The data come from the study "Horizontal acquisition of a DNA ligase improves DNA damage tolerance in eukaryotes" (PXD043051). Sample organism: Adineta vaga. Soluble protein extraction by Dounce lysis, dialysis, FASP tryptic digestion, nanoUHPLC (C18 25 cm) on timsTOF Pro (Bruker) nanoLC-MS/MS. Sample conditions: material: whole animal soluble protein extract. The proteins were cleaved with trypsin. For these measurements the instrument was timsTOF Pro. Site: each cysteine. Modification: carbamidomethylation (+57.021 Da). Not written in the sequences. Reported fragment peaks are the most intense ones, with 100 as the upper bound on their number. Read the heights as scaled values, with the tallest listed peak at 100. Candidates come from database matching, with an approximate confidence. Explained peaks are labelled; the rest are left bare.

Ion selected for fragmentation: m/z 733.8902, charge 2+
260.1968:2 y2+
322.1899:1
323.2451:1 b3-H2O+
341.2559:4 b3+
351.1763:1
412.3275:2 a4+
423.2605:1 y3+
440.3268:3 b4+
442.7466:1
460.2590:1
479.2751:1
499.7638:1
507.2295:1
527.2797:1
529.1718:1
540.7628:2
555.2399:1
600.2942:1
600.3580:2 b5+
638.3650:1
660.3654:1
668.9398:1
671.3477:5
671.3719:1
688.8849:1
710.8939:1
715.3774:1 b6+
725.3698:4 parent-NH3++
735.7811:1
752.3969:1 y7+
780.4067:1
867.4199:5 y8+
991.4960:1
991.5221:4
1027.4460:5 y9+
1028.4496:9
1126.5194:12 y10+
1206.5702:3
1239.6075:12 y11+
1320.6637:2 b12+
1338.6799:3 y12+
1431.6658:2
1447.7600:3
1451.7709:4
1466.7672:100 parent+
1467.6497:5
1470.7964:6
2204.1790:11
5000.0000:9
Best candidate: KVIVCDNGTGYIK
Reliability: 99%
Formula: C64H107N17O20S
Bond coverage: 9 of 12
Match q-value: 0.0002
Stretches of unproven order: N7-G10